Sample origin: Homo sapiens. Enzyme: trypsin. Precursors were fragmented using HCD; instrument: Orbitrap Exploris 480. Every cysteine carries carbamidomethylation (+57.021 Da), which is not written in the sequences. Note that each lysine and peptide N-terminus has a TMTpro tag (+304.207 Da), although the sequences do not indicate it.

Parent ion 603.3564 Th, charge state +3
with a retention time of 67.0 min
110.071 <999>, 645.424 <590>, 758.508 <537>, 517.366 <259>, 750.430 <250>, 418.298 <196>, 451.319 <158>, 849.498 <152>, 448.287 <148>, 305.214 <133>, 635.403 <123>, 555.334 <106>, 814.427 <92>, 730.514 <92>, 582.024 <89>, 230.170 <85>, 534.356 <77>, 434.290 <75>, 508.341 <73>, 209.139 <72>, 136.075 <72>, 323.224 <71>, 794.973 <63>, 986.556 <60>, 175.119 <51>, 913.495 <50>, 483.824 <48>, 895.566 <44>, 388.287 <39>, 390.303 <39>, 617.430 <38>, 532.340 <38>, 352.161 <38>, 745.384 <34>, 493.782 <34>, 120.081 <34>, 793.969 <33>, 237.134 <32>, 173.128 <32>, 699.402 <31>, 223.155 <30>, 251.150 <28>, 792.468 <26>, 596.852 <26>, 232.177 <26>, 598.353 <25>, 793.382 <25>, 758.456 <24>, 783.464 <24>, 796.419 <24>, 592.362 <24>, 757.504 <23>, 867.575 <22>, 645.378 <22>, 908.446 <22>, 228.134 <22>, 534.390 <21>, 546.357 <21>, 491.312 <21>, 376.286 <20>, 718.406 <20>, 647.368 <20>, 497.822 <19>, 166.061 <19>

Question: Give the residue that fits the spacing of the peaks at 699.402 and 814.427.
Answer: Gap: 115.025 | Match: aspartate (D) | Residue mass: 115.027

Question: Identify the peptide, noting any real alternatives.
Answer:
* LVQIHVDTM[Oxidation]K, probability 99%

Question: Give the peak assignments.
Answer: [(451.32, "y1+"), (598.35, "y2+"), (699.40, "y3+"), (814.43, "y4+"), (913.50, "y5+"), (418.30, "b1+"), (517.37, "b2+"), (645.42, "b3+"), (758.51, "b4+"), (895.57, "b5+"), (448.29, "b5++"), (497.82, "b6++"), (555.33, "b7++"), (434.29, "y1-NH3+"), (534.36, "y2-CH4SO+"), (635.40, "y3-CH4SO+"), (750.43, "y4-CH4SO+"), (796.42, "y4-H2O+"), (849.50, "y5-CH4SO+"), (986.56, "y6-CH4SO+"), (596.85, "b8-H2O++"), (390.30, "a1+"), (617.43, "a3+"), (730.51, "a4+"), (867.58, "a5+"), (582.02, "p-CH4SO+++"), (209.14, "int. HV-CO"), (223.16, "int. IH-CO"), (228.13, "int. VQ"), (237.13, "int. HV"), (251.15, "int. IH"), (352.16, "int. HVD"), (110.07, "immonium H"), (305.21, "cleaved tag")]

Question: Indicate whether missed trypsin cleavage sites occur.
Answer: Zero.

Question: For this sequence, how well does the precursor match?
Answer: Using the theoretical m/z of 603.3580, one obtains an error of -2.7 ppm.

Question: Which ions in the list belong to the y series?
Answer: y1, y2, y3, y4 and y5.